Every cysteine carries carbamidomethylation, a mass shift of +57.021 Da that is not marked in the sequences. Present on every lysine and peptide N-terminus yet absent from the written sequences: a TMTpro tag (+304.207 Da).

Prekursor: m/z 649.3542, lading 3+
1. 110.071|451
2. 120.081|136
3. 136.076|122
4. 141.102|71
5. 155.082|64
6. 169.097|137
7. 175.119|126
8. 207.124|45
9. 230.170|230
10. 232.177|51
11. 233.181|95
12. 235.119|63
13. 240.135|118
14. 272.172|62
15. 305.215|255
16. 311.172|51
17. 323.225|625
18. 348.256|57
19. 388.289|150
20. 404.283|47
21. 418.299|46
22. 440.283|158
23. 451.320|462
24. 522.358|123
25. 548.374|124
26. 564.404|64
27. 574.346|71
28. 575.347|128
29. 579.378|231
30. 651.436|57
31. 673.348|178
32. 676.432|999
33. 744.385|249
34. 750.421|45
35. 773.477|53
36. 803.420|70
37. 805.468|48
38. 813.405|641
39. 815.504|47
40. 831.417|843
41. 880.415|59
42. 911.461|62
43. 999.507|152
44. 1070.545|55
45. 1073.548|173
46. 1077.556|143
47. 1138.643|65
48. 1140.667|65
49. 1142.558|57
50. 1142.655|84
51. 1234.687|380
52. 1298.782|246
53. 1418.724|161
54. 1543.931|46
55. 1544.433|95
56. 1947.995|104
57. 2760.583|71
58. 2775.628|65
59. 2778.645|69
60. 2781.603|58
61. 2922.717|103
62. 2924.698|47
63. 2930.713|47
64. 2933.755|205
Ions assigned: 141.102 (internal PA-CO) | 155.082 (internal PG) | 169.097 (internal PA) | 240.135 (internal PAA) | 305.215 (tag ion) | 311.172 (internal PAAA) | 404.283 (b1) | 451.320 (y1) | 522.358 (y2) | 579.378 (y3) | 673.348 (b4) | 676.432 (y4) | 744.385 (b5) | 803.420 (a6) | 805.468 (y5) | 813.405 (b6-H2O) | 831.417 (b6) | 999.507 (b8) | 1070.545 (b9)
Proposed sequence: VN(-nh3)GDASPAAAEPGAK
Estimated probability: 35%

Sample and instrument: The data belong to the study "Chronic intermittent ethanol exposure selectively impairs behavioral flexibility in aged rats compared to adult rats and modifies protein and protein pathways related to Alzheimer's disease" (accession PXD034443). Source species: Rattus norvegicus. Conditions of this sample: material: hippocampus; time: young adult (8 weeks old at start); tmt mix: ethanol gavage and water gavage rats; fraction: 14. Proteins were proteolysed with trypsin. Mass spectrometer: Q Exactive HF.